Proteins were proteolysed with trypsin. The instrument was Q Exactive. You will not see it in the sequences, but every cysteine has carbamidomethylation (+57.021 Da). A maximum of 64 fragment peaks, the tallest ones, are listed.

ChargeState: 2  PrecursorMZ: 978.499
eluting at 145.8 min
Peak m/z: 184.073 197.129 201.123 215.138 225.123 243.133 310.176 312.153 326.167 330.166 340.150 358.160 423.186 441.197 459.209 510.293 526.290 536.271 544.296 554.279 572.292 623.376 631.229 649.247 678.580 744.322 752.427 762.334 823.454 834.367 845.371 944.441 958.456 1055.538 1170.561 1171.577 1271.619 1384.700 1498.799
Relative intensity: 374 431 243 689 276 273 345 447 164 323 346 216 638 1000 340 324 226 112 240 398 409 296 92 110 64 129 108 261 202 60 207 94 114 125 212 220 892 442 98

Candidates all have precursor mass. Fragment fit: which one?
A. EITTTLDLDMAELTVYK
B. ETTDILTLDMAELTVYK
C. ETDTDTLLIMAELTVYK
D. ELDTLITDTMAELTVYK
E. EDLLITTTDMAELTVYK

D.

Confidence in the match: 99%
Ion assignments:
mz,ion
310.18,y2
510.29,y4
623.38,y5
823.45,y7
1055.54,y9
1170.56,y10
1271.62,y11
1384.70,y12
243.13,b2
358.16,b3
459.21,b4
572.29,b5
225.12,b2-H2O
340.15,b3-H2O
441.20,b4-H2O
554.28,b5-H2O
215.14,a2
330.17,a3
544.30,a5
201.12,int(TV)